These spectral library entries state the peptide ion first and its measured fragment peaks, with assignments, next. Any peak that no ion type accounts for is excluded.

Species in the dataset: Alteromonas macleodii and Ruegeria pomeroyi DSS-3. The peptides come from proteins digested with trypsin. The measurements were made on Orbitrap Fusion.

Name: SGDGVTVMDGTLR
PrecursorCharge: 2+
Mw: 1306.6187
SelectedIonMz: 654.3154
ms2:
  157.10: 3  # int. GV
  158.09: 2  # y1-NH3
  173.06: 3  # int. GD
  173.13: 4  # int. VT-CO
  175.12: 11  # y1
  183.11: 2  # int. VT-H2O
  201.12: 4  # int. VT
  230.08: 7  # int. GDG
  240.13: 3  # int. GVT-H2O
  242.08: 4  # b3-H2O
  258.14: 4  # int. GVT
  260.09: 13  # b3
  271.18: 3  # y2-NH3
  272.12: 3  # int. DGV
  288.20: 3  # y2
  299.10: 7  # b4-H2O
  317.11: 26  # b4
  329.14: 1  # int. GDGV
  388.18: 27  # a5
  389.25: 1  # y3
  398.17: 7  # b5-H2O
  416.18: 8  # b5
  429.25: 2  # y4-NH3
  446.27: 46  # y4
  499.21: 6  # b6-H2O
  517.22: 3  # b6
  544.27: 2  # y5-NH3
  561.30: 13  # y5
  598.28: 2  # b7-H2O
  675.31: 2  # y6-NH3
  692.34: 41  # y6
  773.40: 1  # y7-H2O
  791.41: 27  # y7
  874.44: 3  # y8-H2O
  892.45: 100  # y8
  991.52: 7  # y9
  1048.54: 9  # y10
  1163.57: 1  # y11
Assignment confidence: 99%

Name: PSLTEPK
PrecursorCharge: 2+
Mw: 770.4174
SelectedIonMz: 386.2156
ms2:
  157.10: 18  # a2
  167.08: 9  # b2-H2O
  173.13: 7  # int. SL-CO
  183.11: 2  # int. SL-H2O
  185.09: 17  # b2
  187.14: 1  # int. LT-CO
  197.13: 5  # int. LT-H2O
  201.12: 8  # int. SL
  203.10: 1  # int. TE-CO
  213.09: 3  # int. TE-H2O
  215.14: 1  # int. LT
  226.15: 17  # y2-H2O
  227.10: 1  # int. EP
  227.14: 1  # y2-NH3
  229.12: 2  # y4-NH3++
  231.10: 5  # int. TE
  244.17: 100  # y2
  270.18: 1  # a3
  280.17: 7  # b3-H2O
  284.16: 8  # int. SLT-H2O
  298.18: 5  # b3
  302.17: 4  # int. SLT
  326.17: 2  # int. LTE-H2O
  328.15: 1  # int. TEP
  344.18: 1  # int. LTE
  355.20: 13  # y3-H2O
  373.21: 3  # y3
  377.21: 1  # p-H2O++
  381.21: 7  # b4-H2O
  399.22: 4  # b4
  431.21: 2  # int. SLTE
  456.24: 1  # y4-H2O
  474.26: 11  # y4
  510.25: 4  # b5-H2O
  528.27: 4  # b5
  569.33: 1  # y5-H2O
  587.34: 15  # y5
  656.36: 4  # y6-H2O
  674.37: 49  # y6
Assignment confidence: 99%

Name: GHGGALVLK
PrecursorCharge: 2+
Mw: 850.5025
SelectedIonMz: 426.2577
ms2:
  167.09: 53  # a2
  195.09: 100  # b2
  252.11: 10  # b3
  260.20: 54  # y2
  359.26: 12  # y3
  397.75: 15  # y8++
  493.25: 60  # b6
  592.32: 47  # b7
  657.42: 50  # y7
Assignment confidence: 98%

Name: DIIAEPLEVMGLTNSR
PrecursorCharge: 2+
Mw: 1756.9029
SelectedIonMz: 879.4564
ms2:
  157.13: 4  # int. IA-CO
  158.09: 1  # y1-NH3
  171.11: 2  # int. GL
  175.12: 8  # y1
  183.15: 10  # int. PL-CO
  185.13: 11  # int. IA
  187.14: 2  # int. LT-CO
  199.18: 2  # int. II-CO
  201.09: 5  # int. AE
  201.12: 22  # a2
  211.14: 7  # int. PL
  215.14: 2  # int. LT
  227.10: 1  # int. EP
  227.18: 2  # int. II
  229.12: 36  # b2
  243.13: 1  # int. LE
  262.15: 1  # y2
  314.17: 6  # int. IAE
  340.19: 10  # int. EPL
  342.20: 24  # b3
  376.19: 1  # y3
  413.24: 11  # b4
  439.25: 2  # int. PLEV
  460.21: 1  # y4-NH3
  477.24: 5  # y4
  514.29: 5  # a5
  542.29: 1  # b5
  608.82: 10  # y11++
  647.35: 12  # y6
  778.39: 11  # y7
  877.45: 12  # y8
  1006.49: 7  # y9
  1199.61: 4  # y11-NH3
  1216.64: 100  # y11
  1345.68: 10  # y12
  1416.72: 12  # y13
  1417.72: 12  # y13 M+1
Assignment confidence: 99%

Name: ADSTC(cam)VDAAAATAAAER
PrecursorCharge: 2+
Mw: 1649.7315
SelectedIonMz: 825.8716
ms2:
  158.09: 5  # y1-NH3
  175.12: 36  # y1
  187.07: 14  # b2
  329.15: 7  # int. DAAA
  357.14: 11  # b4-H2O
  446.23: 11  # y4
  618.32: 24  # y6
  689.36: 29  # y7
  760.39: 58  # y8
  831.43: 54  # y9
  902.47: 41  # y10
  1017.49: 100  # y11
  1116.56: 38  # y12
  1276.58: 12  # y13
Assignment confidence: 99%